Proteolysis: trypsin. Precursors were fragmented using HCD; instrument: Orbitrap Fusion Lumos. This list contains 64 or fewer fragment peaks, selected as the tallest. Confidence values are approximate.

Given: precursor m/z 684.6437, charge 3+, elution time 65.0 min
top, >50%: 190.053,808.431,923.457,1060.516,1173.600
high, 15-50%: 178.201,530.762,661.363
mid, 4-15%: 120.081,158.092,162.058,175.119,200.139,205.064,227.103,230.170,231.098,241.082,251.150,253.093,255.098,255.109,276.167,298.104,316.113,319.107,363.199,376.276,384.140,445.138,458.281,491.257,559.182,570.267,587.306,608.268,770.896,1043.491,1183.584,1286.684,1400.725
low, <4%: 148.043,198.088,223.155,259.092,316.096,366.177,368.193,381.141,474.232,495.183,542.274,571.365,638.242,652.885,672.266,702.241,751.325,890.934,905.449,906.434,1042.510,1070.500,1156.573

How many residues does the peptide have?
The peptide has 17 residues.

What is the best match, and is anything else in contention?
{"[+42.0106]-M[+15.9949]EEGM[+15.9949]NILHDFGIQSTR": 0.99}

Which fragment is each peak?
y9+ 1060.52
y8+ 923.46
y7+ 808.43
y10+ 1173.60
b1+ 190.05
y6+ 661.36
y9++ 530.76
y4+ 491.26
internal-HD 253.09
y11+ 1286.68
b2-CH4SO+ 255.10
y1+ 175.12
internal-EE-H2O 241.08
y9-NH3+ 1043.49
a1+ 162.06
y3+ 363.20
y2+ 276.17
internal-GM[+15.9949]N 319.11
y12+ 1400.73
immonium F 120.08
internal-GM[+15.9949] 205.06
internal-EE-CO 231.10
y10++ 587.31
internal-EEG 316.11
y1-NH3+ 158.09
b3-CH4SO+ 384.14
internal-EEG-H2O 298.10
internal-LH 251.15
y9-H2O+ 1042.51
b6-CH4SO+ 702.24
y4-NH3+ 474.23
internal-EE 259.09
y8-H2O+ 905.45
y10-NH3+ 1156.57
internal-LHD 366.18
internal-LH-CO 223.16
y8-NH3+ 906.43

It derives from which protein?
Glucose-6-phosphatase catalytic subunit 1 (G6pc1, P35576), residues 1 to 17.